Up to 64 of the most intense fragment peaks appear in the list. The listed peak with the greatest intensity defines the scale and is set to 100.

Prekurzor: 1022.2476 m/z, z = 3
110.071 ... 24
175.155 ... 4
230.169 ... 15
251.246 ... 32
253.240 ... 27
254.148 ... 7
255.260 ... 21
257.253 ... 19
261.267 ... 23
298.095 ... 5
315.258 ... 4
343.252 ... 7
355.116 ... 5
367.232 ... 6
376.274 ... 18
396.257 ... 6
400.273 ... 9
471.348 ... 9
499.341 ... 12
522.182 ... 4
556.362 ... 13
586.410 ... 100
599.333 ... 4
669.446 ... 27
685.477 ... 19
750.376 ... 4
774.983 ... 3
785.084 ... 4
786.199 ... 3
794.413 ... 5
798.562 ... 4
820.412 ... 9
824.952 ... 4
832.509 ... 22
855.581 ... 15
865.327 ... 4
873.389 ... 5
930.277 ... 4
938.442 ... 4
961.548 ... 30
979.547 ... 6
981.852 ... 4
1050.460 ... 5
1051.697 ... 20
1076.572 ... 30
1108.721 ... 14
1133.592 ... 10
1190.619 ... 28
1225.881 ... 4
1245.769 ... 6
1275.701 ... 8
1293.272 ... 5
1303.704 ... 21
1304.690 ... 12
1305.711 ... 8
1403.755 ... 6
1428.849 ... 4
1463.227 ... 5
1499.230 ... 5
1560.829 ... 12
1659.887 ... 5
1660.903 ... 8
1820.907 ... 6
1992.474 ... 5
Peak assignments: [(376.274, "y1 +K[TMT6plex]"), (586.410, "y3 +PL"), (685.477, "y4 +V"), (798.562, "y5 +L"), (855.581, "y6 +G"), (1051.697, "y8 +PV"), (1108.721, "y9 +G"), (1245.769, "y10 +H"), (343.252, "b1 +[TMT6plex]-I"), (400.273, "b2 +G"), (499.341, "b3 +V"), (556.362, "b4 +G"), (669.446, "b5 +I"), (832.509, "b6 +Y"), (961.548, "b7 +E"), (1076.572, "b8 +N[Deamidated]"), (1133.592, "b9 +G"), (1190.619, "b10 +G"), (1303.704, "b11 +I"), (1560.829, "b14 +VSA"), (315.258, "a1"), (471.348, "a3"), (1275.701, "a11"), (254.148, "int. GPV"), (298.095, "int. C[Carbamidomethyl]H"), (355.116, "int. C[Carbamidomethyl]HG"), (367.232, "int. PVGL"), (110.071, "immonium H"), (230.169, "intact tag")]
Candidates, best first:
1) [TMT6plex]-IGVGIYEN[Deamidated]GGIVSAVC[Carbamidomethyl]HGPVGLVPLK[TMT6plex], very high
Mods: a TMT 6/10/11-plex tag on the N-terminus, deamidation on N8, carbamidomethylation on C16 and a TMT 6/10/11-plex tag on K26
Matched intensity: 64%
Cleavages seen: 20 of 25
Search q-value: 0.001
Measured neutral mass: 3063.721 Da
Residues the ladder does not order: V12-A14, V15-C16, P19-V20, P24-L25

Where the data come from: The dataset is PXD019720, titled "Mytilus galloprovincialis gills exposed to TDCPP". Sampled organism(s): Mytilus galloprovincialis. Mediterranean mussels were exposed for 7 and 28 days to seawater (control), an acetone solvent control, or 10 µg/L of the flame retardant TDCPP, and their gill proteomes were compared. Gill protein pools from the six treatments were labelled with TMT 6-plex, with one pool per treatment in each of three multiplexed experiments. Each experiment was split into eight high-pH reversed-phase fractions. Recorded for this sample: run type: fraction series; material: gills; mixed conditions: control, solvent control (acetone) and TDCPP 10 µg/L at 7 and 28 days; extract: high pH reversed-phase peptide fraction; fraction: fraction 7. The enzyme used for digestion was trypsin. Source instrument: LTQ Orbitrap Elite.